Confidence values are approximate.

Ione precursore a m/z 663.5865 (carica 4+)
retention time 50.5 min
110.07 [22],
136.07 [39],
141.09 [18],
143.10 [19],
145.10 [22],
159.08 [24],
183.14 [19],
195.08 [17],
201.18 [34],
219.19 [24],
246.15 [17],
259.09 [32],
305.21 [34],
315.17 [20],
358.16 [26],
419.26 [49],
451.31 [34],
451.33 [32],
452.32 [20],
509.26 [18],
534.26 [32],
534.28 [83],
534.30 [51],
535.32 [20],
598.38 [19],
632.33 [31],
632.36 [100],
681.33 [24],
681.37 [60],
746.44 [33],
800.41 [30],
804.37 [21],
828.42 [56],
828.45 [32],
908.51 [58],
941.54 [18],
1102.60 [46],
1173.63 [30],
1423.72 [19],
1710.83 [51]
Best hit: [+304.2054]-NDFFITGESYAGHYIPAFAAR (almost certain, 99%)
Theoretical neutral mass: 2650.3123 Da
Precursor mass error: +1.7 ppm
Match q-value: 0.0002
Neutral mass: 2650.317 Da
Order taken from the database: T6-E8, S9-Y10, G12-H13, Y14-I15, P16-A19, A20-R21
Peaks accounted for: 110.07 [imm H], 136.07 [imm Y], 246.15 [y_2], 358.16 [int. GHY], 419.26 [b_1], 534.28 [b_2], 632.36 [y_6], 681.37 [b_3], 828.42 [b_4], 908.51 [y_8], 1102.60 [y_10], 1173.63 [y_11], 1423.72 [y_13], 1710.83 [y_16]

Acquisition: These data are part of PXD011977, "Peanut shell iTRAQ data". The specimen is from Arachis hypogaea. Conditions of this sample: run type: fraction series; material: shell; extract: high-pH reversed-phase peptide fraction; itraq channels: mixed treatment conditions. The digesting enzyme was trypsin. These spectra were measured on TripleTOF 5600.